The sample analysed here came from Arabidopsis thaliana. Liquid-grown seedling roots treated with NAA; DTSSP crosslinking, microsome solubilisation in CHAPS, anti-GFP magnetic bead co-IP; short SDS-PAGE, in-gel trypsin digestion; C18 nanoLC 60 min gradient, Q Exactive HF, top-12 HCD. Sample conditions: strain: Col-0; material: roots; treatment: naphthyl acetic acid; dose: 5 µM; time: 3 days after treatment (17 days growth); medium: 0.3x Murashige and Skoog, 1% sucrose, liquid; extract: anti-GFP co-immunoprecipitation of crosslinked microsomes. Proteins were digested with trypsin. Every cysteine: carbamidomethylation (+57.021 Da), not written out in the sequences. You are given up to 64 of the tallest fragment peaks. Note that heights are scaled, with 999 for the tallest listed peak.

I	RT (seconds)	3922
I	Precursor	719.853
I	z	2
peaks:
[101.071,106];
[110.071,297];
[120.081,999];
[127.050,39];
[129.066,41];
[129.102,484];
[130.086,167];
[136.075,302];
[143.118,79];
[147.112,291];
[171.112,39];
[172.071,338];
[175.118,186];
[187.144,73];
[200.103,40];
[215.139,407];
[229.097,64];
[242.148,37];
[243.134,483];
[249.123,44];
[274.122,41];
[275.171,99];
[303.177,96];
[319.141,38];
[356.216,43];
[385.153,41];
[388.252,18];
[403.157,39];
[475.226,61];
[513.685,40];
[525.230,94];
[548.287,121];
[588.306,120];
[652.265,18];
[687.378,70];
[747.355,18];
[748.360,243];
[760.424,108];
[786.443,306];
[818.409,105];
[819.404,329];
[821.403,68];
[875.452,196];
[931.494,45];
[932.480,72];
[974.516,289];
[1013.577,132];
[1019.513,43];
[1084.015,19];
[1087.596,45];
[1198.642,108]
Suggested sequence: GNFTSIAAQ[Deamidated]CLQK
Match probability: 0.98
Modifications: deamidation on Q9
Matched intensity: 45%
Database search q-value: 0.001
Precursor neutral mass: 1437.691 Da
Fragment ions: 101.071 -> Imm-Q, 120.081 -> Imm-F, 129.102 -> y1-18, 130.086 -> y1-17, 147.112 -> y1, 172.071 -> b2, 275.171 -> y2, 319.141 -> b3, 388.252 -> y3, 403.157 -> b4-17, 548.287 -> y4, 748.360 -> y6, 819.404 -> y7, 932.480 -> y8, 1019.513 -> y9